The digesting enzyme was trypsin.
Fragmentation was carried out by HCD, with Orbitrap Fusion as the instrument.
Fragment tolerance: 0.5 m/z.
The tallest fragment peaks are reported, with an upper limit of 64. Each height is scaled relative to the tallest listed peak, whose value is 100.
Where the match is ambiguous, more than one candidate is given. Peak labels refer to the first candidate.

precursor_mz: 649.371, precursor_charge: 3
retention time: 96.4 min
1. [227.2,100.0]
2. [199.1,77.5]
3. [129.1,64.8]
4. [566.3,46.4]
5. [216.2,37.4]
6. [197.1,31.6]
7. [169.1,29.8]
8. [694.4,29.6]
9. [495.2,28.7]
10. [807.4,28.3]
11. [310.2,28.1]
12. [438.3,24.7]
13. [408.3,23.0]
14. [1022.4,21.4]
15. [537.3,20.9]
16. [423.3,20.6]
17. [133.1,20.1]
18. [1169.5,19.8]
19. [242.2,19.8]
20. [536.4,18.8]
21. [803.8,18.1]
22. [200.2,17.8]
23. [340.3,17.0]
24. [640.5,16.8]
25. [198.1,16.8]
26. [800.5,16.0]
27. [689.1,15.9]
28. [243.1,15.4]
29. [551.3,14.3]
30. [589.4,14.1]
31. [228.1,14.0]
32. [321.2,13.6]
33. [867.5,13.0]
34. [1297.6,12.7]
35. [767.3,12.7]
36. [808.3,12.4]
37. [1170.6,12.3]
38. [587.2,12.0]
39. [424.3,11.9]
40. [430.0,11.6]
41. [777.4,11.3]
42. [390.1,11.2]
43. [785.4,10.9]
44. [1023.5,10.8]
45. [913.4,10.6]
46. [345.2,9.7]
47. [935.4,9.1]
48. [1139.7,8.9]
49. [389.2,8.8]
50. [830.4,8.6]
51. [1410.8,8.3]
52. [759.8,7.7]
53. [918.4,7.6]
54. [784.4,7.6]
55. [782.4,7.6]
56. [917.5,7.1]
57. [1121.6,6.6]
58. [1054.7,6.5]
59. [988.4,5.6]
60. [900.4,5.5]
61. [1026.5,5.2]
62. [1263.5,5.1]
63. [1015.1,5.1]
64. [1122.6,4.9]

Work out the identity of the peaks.
* 321.2 = y3 +SKS
* 408.3 = y4 +S
* 495.2 = y5 +S
* 566.3 = y6 +A
* 694.4 = y7 +Q
* 807.4 = y8 +I
* 935.4 = y9 +Q
* 1022.4 = y10 +S
* 1169.5 = y11 +F
* 1297.6 = y12 +Q
* 1410.8 = y13 +L
* 803.8 = y15++ +PV
* 227.2 = b2 +LL
* 340.3 = b3 +L
* 536.4 = b5 +PV
* 777.4 = b7 +LQ
* 1139.7 = b10 +FSQ
* 216.2 = y2-H2O
* 390.1 = y4-H2O
* 918.4 = y9-NH3
* 640.5 = y12-H2O++
* 1121.6 = b10-H2O
* 199.1 = a2
* 808.3 = y8 M+1
* 1023.5 = y10 M+1
* 1122.6 = b10-H2O M+1
* 1170.6 = y11 M+1

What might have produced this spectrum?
{"LLLPVLQFSQIQASSSKS": 0.99}

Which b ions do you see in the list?
b2, b3, b5, b7 and b10.

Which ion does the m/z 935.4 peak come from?
m/z 935.4: y9, the last 9 residues (QIQASSSKS), charge 1+.

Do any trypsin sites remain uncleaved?
Missed cleavage count: 1; located after K17.

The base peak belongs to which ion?
The peak at m/z 227.2 belongs to b2, i.e. the first 2 residues (LL), charge 1+.